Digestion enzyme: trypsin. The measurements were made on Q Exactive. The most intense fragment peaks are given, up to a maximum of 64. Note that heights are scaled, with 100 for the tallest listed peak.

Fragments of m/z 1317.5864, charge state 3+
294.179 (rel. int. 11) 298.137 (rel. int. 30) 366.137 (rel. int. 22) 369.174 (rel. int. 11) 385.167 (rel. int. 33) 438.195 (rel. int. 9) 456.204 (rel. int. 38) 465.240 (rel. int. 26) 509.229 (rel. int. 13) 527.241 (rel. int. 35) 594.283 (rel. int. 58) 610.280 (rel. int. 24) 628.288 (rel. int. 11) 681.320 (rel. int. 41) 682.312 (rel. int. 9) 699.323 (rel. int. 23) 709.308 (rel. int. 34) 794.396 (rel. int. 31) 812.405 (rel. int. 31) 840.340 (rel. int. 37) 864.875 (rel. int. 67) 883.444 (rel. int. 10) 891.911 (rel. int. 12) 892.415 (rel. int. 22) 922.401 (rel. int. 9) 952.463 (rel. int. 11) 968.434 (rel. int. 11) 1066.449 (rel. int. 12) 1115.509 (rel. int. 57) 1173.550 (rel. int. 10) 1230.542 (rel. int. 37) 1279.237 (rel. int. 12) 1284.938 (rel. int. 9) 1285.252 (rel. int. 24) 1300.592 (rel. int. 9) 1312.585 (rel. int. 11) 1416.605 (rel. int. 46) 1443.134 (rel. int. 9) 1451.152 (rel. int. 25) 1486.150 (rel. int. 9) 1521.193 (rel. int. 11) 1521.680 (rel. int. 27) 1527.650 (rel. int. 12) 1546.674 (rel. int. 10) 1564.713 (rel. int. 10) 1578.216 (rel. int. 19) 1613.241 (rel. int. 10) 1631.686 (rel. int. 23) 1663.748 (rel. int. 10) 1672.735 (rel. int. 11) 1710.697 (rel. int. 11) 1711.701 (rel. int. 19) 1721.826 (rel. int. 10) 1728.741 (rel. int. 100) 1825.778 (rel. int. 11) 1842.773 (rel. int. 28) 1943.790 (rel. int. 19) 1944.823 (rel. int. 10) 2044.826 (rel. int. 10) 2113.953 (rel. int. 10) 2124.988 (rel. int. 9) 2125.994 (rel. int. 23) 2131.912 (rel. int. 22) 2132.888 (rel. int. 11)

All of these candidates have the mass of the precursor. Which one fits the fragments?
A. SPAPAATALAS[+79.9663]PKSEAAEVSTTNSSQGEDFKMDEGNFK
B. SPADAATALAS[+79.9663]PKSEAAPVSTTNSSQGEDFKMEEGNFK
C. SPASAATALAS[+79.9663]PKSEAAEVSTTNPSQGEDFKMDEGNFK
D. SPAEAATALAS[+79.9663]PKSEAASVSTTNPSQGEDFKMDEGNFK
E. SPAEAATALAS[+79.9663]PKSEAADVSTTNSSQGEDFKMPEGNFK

Answer: D
Counting the matched b and y ions gives 11 for A, 3 for B, 15 for C, 23 for D and 12 for E.

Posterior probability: 85%
What each peak is: 294.179 (y2), 298.137 (internal PAE), 369.174 (internal PAEA), 385.167 (b4), 438.195 (b5-H2O), 456.204 (b5), 465.240 (y4), 509.229 (b6-H2O), 527.241 (b6), 594.283 (y5), 610.280 (b7-H2O), 628.288 (b7), 681.320 (b8-H2O), 699.323 (b8), 709.308 (y6), 794.396 (b9-H2O), 812.405 (b9), 840.340 (y7), 864.875 (y15(2+)), 883.444 (b10), 952.463 (b11-H3PO4), 968.434 (y8), 1066.449 (y19(2+)), 1115.509 (y9), 1230.542 (y10), 1284.938 (p-H3PO4(3+)), 1416.605 (y12), 1451.152 (y27(2+)), 1521.193 (y29-H3PO4(2+)), 1613.241 (y31-H3PO4(2+)), 1631.686 (y14), 1663.748 (y32-H3PO4(2+)), 1711.701 (y15-NH3), 1728.741 (y15), 1842.773 (y16), 2131.912 (y19)